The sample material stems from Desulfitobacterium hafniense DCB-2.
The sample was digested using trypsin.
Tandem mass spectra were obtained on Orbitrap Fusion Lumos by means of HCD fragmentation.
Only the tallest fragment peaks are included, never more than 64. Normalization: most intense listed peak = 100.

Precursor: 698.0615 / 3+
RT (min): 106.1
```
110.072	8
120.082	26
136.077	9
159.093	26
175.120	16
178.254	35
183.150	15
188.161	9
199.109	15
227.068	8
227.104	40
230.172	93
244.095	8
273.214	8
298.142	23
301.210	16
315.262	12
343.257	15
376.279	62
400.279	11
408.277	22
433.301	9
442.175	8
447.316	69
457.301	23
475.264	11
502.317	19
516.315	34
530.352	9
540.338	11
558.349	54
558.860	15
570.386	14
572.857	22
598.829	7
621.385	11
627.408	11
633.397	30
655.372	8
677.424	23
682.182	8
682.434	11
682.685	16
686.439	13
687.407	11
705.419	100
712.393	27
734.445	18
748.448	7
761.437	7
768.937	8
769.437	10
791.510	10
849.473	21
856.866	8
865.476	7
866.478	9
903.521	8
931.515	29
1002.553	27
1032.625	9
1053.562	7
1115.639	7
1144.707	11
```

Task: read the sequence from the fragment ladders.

The uncharged mass of the precursor at m/z 698.0615 (3+) is 2091.163 Da.

y ions: C-terminus first, starting mass water plus a proton (19.018):
y1 376.279: +357.261 = K(+229.16)
y2 447.316: +71.037 = A
y3 633.397: +186.081 = W
y4 734.445: +101.048 = T
y5 849.473: +115.028 = D
MH+ exceeds the last y ion by 1242.70, corresponding to residues left unassigned

b ladder, starting at 1.007 for a proton, read from the N-terminus:
b1 301.210: +300.203 = A with the terminal +229.16
b2 400.279: +99.069 = V
b3 457.301: +57.022 = G
b4 558.349: +101.048 = T
b5 705.419: +147.070 = F
b7 931.515: +226.096 = a gap, perhaps E + P
b8 1002.553: +71.038 = A
b9 1115.639: +113.086 = L/I

Joining the ladders at b 1115.639 and y 849.473: 128.07 = Q

Combined: [TMT6plex]-AVGTF(226.096 Da)ALQDTWAK[TMT6plex]. These steps give only the mass of each gap. L stands for leucine or isoleucine, which have the same mass.

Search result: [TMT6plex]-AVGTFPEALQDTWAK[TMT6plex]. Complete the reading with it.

PE accounts for the 226.096 gap (calc. 226.095).
Calculated mass 2091.141 Da; observed 2091.163 Da.

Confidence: 99%
Assigned peaks:
m/z 705.419: b5
m/z 230.172: tag ion
m/z 447.316: y2
m/z 376.279: y1
m/z 558.349: b4
m/z 227.104: internal-PE
m/z 633.397: y3
m/z 931.515: b7
m/z 1002.553: b8
m/z 120.082: imm F
m/z 159.093: imm W
m/z 457.301: b3
m/z 677.424: a5
m/z 298.142: internal-PEA
m/z 849.473: y5
m/z 734.445: y4
m/z 301.210: b1
m/z 199.109: internal-PE-CO
m/z 400.279: b2
m/z 687.407: b5-H2O
m/z 540.338: b4-H2O
m/z 530.352: a4
m/z 244.095: internal-QD
m/z 903.521: a7
m/z 273.214: a1
m/z 1115.639: b9